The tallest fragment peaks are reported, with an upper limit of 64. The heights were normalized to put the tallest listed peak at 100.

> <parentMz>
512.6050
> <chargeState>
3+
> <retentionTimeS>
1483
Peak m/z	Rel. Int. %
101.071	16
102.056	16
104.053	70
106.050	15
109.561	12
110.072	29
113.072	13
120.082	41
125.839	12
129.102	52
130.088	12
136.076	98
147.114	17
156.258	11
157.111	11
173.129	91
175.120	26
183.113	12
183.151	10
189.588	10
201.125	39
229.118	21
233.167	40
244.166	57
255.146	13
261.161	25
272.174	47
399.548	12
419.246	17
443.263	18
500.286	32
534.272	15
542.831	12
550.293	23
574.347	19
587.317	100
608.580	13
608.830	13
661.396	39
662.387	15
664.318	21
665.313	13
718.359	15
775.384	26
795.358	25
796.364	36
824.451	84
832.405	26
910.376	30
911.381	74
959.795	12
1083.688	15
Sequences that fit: {"LFVSSGLGGMSGAQPK": 0.99}
Mods: none | Elemental formula: C67H110N18O21S | Monoisotopic mass: 1534.7814 Da | Precursor error: +7.7 ppm | Bonds covered: 9 of 15 | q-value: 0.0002 | Protein: Urocanate hydratase (hutU, A0A8S0W209) | Position in protein: 252-267 | Order taken from the database: L1-F2, V3-L7, A13-Q14
Matched peaks: y6 587.317; imm(M) 104.053; y2 244.166; y1-H2O 129.102; imm(F) 120.082; a2 233.167; y5 500.286; y9 832.405; y8 775.384; b2 261.161; y4 443.263; y1 147.114; imm(Q) 101.071; y7 718.359; y1-NH3 130.088

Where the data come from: Species of origin: Acididesulfobacillus acetoxydans. Recorded for this sample: strain: DSM 29876; material: cells; medium: anoxic basal medium with glycerol and yeast extract; time: mid-exponential phase; treatment: nitrate as electron acceptor (20 mM nitrate). Peptides were produced with trypsin as the protease. The instrument was Orbitrap Exploris 480, and the fragmentation method was HCD.